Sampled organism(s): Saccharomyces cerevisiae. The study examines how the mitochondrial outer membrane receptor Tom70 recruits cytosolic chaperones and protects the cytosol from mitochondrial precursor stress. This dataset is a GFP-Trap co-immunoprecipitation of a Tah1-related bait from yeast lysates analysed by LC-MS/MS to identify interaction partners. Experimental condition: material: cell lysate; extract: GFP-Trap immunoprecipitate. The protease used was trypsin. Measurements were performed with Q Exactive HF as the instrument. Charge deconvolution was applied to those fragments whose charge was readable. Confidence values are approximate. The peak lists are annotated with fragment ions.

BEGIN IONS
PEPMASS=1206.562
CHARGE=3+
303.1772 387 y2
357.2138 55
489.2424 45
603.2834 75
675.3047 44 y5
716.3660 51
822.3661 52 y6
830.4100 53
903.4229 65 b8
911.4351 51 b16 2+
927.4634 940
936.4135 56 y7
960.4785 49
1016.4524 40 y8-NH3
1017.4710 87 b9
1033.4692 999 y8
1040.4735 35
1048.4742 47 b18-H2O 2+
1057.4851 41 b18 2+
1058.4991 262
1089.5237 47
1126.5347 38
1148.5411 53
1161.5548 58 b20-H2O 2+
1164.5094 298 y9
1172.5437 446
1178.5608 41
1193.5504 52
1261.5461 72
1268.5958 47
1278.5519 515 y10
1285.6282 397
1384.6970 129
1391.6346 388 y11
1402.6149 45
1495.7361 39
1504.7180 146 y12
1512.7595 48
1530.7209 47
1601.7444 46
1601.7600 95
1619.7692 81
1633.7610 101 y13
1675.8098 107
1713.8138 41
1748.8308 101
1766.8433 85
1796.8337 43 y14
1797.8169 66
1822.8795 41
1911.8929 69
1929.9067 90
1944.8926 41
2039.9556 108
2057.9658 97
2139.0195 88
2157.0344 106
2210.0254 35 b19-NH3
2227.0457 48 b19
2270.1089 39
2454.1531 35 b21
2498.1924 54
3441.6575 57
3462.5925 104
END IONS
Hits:
#1 ADAQQNKFNKDQQSAFYEILNMPNFNEEQR: tentative
Neutral mass: 3616.664 Da